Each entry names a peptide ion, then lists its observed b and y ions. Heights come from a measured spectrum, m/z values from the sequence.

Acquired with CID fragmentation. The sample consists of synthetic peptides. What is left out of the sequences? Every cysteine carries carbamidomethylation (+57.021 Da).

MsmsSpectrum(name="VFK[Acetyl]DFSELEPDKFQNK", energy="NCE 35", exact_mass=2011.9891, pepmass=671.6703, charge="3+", x=np.array([247.1441, 417.2496, 438.7323, 532.2766, 559.7957, 664.3777, 741.3672, 798.8807, 876.4574, 876.9276, 883.9334, 895.4196, 957.4677, 1005.5000]), abundance=np.array([4, 8, 6, 1, 2, 1, 10, 48, 6, 4, 100, 1, 16, 1]), ion=["b2", "b3", "y7²⁺", "b4", "y9²⁺", "y5", "y12²⁺", "y13²⁺", "y7", "b14²⁺", "y14²⁺", "b7", "y15²⁺", "y8"])

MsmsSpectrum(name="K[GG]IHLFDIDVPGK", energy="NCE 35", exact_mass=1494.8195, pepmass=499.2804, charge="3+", x=np.array([147.1128, 200.6314, 204.1343, 247.1477, 258.1448, 301.1870, 303.6897, 314.6869, 356.2292, 372.2003, 377.2239, 400.2554, 434.7374, 445.7346, 491.2794, 493.2881, 502.2766, 515.2824, 548.7929, 570.8060, 598.3271, 606.3722, 627.3481, 628.3665, 646.8535, 675.3643, 743.3934, 753.4406, 868.4676, 890.4618, 981.5516, 1003.5459, 1096.5786]), abundance=np.array([2, 9, 5, 3, 5, 70, 9, 20, 12, 3, 88, 67, 80, 16, 59, 30, 1, 86, 100, 37, 26, 22, 14, 43, 7, 6, 68, 9, 33, 15, 2, 2, 4]), ion=["y1", "y4²⁺", "y2", "b3²⁺", "y5²⁺", "y3", "b4²⁺", "y6²⁺", "b2", "y7²⁺", "b5²⁺", "y4", "b6²⁺", "y8²⁺", "b7²⁺", "b3", "y9²⁺", "y5", "b8²⁺", "y10²⁺", "b9²⁺", "b4", "y11²⁺", "y6", "b10²⁺", "b11²⁺", "y7", "b5", "b6", "y8", "b7", "y9", "b8"])

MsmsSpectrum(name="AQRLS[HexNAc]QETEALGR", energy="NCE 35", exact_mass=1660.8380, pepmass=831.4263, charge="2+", x=np.array([323.6796, 345.2245, 356.2041, 416.2616, 452.2302, 469.2881, 508.7540, 545.3042, 559.2778, 597.2858, 646.3519, 653.8279, 659.3177, 715.8597, 731.8784, 744.3704, 759.3995, 775.3945, 887.4581, 903.4531, 1016.5007, 1117.5483, 1193.5645, 1246.5909, 1306.6486, 1317.6281, 1430.7122, 1487.7336]), abundance=np.array([1, 7, 14, 100, 3, 7, 2, 18, 1, 1, 90, 3, 9, 3, 37, 14, 10, 25, 11, 15, 69, 7, 15, 89, 51, 17, 15, 42]), ion=["y6²⁺", "y3", "b3", "y4", "y8²⁺", "b4", "b7²⁺", "y5", "b8²⁺", "y9²⁺", "y6", "y10²⁺", "b10²⁺", "b11²⁺", "y11²⁺", "b12²⁺", "b5", "y7", "b6", "y8", "b7", "b8", "y9", "b9", "y10", "b10", "b11", "b12"])

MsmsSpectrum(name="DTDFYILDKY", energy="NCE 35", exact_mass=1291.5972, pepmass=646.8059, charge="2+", x=np.array([182.0812, 217.0819, 310.1761, 332.1089, 407.7209, 425.2031, 479.1772, 481.2551, 538.2871, 556.2689, 589.2924, 755.3246, 814.4345, 868.4087, 961.5029, 983.4357, 1076.5299, 1111.5306]), abundance=np.array([3, 8, 19, 13, 2, 39, 13, 5, 53, 55, 5, 54, 38, 38, 17, 38, 18, 100]), ion=["y1", "b2", "y2", "b3", "y6²⁺", "y3", "b4", "y7²⁺", "y4", "b9²⁺", "y9²⁺", "b6", "y6", "b7", "y7", "b8", "y8", "b9"])

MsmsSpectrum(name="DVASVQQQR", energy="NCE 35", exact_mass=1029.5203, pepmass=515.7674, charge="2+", x=np.array([175.1190, 215.1026, 286.1397, 303.1775, 329.6852, 373.1718, 408.7198, 431.2361, 458.2540, 472.2402, 559.2947, 600.2988, 658.3631, 728.3574, 745.3951, 816.4323, 856.4159]), abundance=np.array([6, 26, 22, 15, 2, 16, 100, 23, 2, 15, 63, 9, 20, 11, 53, 39, 8]), ion=["y1", "b2", "b3", "y2", "y5²⁺", "b4", "y7²⁺", "y3", "y8²⁺", "b5", "y4", "b6", "y5", "b7", "y6", "y7", "b8"])

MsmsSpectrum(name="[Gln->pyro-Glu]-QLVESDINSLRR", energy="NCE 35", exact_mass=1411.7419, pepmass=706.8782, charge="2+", x=np.array([324.1918, 331.2201, 379.7352, 437.2487, 453.2344, 480.7647, 531.3362, 540.2664, 545.2860, 594.8202, 645.3791, 655.2933, 758.4631, 768.3774, 873.4901, 882.4203, 960.5221, 969.4524, 1238.6376]), abundance=np.array([8, 1, 100, 4, 9, 50, 4, 1, 4, 5, 4, 4, 4, 1, 1, 1, 1, 1, 14]), ion=["b3", "y2", "y6²⁺", "y7²⁺", "b4", "y8²⁺", "y4", "b5", "y9²⁺", "y10²⁺", "y5", "b6", "y6", "b7", "y7", "b8", "y8", "b9", "b11"])

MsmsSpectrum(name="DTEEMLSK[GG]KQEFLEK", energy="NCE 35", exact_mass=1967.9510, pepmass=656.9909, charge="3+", x=np.array([217.0819, 276.1554, 346.1245, 389.2395, 397.2082, 461.2556, 475.1671, 536.3079, 582.3246, 588.7819, 606.2076, 625.8406, 665.3505, 682.3826, 717.3325, 719.2916, 747.9029, 790.8667, 793.4091, 806.3237, 812.4242, 847.4087, 876.9455, 911.9300, 921.5040, 927.4693, 1048.4615]), abundance=np.array([8, 2, 4, 4, 2, 12, 8, 13, 21, 3, 7, 52, 7, 37, 2, 7, 50, 2, 11, 4, 62, 4, 100, 7, 3, 2, 2]), ion=["b2", "y2", "b3", "y3", "y6²⁺", "y7²⁺", "b4", "y4", "y8²⁺", "b9²⁺", "b5", "y9²⁺", "y5", "y10²⁺", "b11²⁺", "b6", "y11²⁺", "b12²⁺", "y6", "b7", "y12²⁺", "b13²⁺", "y13²⁺", "b14²⁺", "y7", "y14²⁺", "b8"])

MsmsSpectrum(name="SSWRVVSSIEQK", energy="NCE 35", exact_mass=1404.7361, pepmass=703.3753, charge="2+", x=np.array([275.1714, 361.1506, 404.2140, 445.2299, 501.7720, 517.2518, 523.3036, 566.2933, 604.3301, 616.3202, 630.3226, 659.8593, 691.3621, 715.3886, 790.4305, 802.4206, 889.4526, 1002.5367, 1045.6000, 1131.5793, 1231.6793, 1259.6378]), abundance=np.array([11, 1, 5, 3, 2, 14, 2, 3, 11, 14, 5, 8, 18, 25, 7, 8, 24, 41, 2, 100, 2, 29]), ion=["y2", "b3", "y3", "b8²⁺", "b9²⁺", "b4", "y9²⁺", "b10²⁺", "y5", "b5", "b11²⁺", "y11²⁺", "y6", "b6", "y7", "b7", "b8", "b9", "y9", "b10", "y10", "b11"])

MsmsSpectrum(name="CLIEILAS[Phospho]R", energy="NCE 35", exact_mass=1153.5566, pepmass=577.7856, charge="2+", x=np.array([175.1190, 263.6229, 274.1220, 320.1649, 342.1173, 384.6862, 387.2061, 413.1544, 441.2282, 497.7703, 516.2487, 526.2385, 629.3327, 639.3226, 742.4167, 768.3652, 813.4539, 881.4492, 980.4523]), abundance=np.array([11, 3, 58, 6, 24, 4, 100, 32, 45, 26, 78, 67, 47, 62, 67, 64, 24, 85, 7]), ion=["y1", "y4²⁺", "b2", "y5²⁺", "y2", "y6²⁺", "b3", "y3", "y7²⁺", "y8²⁺", "b4", "y4", "b5", "y5", "b6", "y6", "b7", "y7", "b8"])

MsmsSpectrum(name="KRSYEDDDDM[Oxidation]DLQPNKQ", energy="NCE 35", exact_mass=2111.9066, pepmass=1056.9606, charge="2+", x=np.array([372.2354, 389.2143, 486.2671, 535.2987, 562.7281, 614.3256, 636.2458, 664.3413, 693.7593, 727.4097, 750.3014, 779.3682, 814.3307, 842.4366, 862.8571, 894.3952, 919.8785, 983.9260, 989.4720, 992.9131, 1009.4221, 1104.4990, 1124.4491, 1219.5260, 1271.4845, 1334.5529, 1386.5115, 1449.5798, 1499.5955, 1627.6541, 1828.7178, 1838.7498]), abundance=np.array([1, 2, 73, 2, 1, 3, 1, 19, 2, 60, 1, 94, 7, 7, 2, 79, 11, 98, 51, 20, 78, 40, 87, 42, 12, 43, 68, 8, 23, 100, 4, 4]), ion=["b3", "y3", "y4", "b4", "b9²⁺", "y5", "b10²⁺", "b5", "b11²⁺", "y6", "b12²⁺", "b6", "b13²⁺", "y7", "b14²⁺", "b7", "b15²⁺", "b16²⁺", "y8", "y16²⁺", "b8", "y9", "b9", "y10", "b10", "y11", "b11", "y12", "b12", "b13", "y15", "b15"])

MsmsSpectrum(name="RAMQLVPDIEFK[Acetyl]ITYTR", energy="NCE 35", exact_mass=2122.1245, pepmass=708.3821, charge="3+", x=np.array([244.1259, 276.1666, 300.6679, 350.2021, 412.2372, 439.2299, 456.2420, 485.7715, 487.2446, 512.7841, 540.2776, 550.2928, 577.3054, 600.3286, 606.8348, 650.8395, 653.3617, 664.3483, 699.3970, 735.8923, 762.4089, 792.4343, 796.4498, 823.4672, 842.9582, 882.9802, 911.4767, 924.4899, 948.5004, 970.5356, 975.0137, 1024.5608, 1099.5782, 1153.6034, 1212.6624, 1300.6719, 1424.7421]), abundance=np.array([1, 16, 2, 6, 1, 62, 2, 7, 4, 4, 36, 3, 10, 13, 3, 10, 28, 4, 78, 35, 3, 60, 1, 16, 100, 1, 5, 32, 4, 15, 19, 5, 6, 10, 2, 1, 9]), ion=["b4²⁺", "y2", "b5²⁺", "b6²⁺", "y6²⁺", "y3", "b8²⁺", "y7²⁺", "b4", "b9²⁺", "y4", "y8²⁺", "b10²⁺", "b5", "y9²⁺", "b11²⁺", "y5", "y10²⁺", "b6", "b12²⁺", "y12²⁺", "b13²⁺", "b7", "y6", "b14²⁺", "y14²⁺", "b8", "b15²⁺", "y15²⁺", "y7", "b16²⁺", "b9", "y8", "b10", "y9", "b11", "y11"])

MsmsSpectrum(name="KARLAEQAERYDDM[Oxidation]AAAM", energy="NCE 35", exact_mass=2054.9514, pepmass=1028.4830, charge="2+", x=np.array([510.2051, 577.3254, 658.8571, 669.4042, 694.2845, 716.3706, 773.8840, 847.4017, 850.8663, 868.4999, 918.4389, 928.9169, 953.9575, 964.4355, 997.5425, 1059.4233, 1387.5616, 1431.7339, 1546.7609]), abundance=np.array([1, 1, 2, 11, 1, 68, 100, 3, 2, 2, 4, 3, 10, 39, 30, 5, 4, 3, 4]), ion=["y5", "b10²⁺", "b11²⁺", "b6", "y12²⁺", "b12²⁺", "b13²⁺", "b14²⁺", "y15²⁺", "b8", "b16²⁺", "y16²⁺", "b17²⁺", "y17²⁺", "b9", "y9", "y12", "b12", "b13"])